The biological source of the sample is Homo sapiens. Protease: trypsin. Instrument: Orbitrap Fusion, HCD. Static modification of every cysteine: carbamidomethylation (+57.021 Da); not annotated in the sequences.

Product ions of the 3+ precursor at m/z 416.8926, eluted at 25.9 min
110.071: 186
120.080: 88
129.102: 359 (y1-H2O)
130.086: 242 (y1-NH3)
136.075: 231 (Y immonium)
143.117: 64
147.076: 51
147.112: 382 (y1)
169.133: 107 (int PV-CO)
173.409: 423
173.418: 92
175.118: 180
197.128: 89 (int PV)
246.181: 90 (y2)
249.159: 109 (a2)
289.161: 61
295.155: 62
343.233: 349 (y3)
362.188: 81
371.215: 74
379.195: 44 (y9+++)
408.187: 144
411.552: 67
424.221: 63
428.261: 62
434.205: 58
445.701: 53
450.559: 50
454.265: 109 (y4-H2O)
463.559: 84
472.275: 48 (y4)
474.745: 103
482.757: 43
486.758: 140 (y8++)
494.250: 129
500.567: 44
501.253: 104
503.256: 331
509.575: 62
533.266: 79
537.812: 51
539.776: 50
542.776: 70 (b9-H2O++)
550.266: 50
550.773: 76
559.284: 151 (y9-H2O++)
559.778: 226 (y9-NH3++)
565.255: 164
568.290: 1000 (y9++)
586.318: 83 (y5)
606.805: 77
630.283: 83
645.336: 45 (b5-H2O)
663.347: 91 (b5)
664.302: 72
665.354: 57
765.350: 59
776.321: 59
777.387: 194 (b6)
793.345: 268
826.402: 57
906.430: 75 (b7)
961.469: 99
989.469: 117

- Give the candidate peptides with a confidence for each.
  LYRETNEPVK
Assignment confidence: 99%
Also possible: none found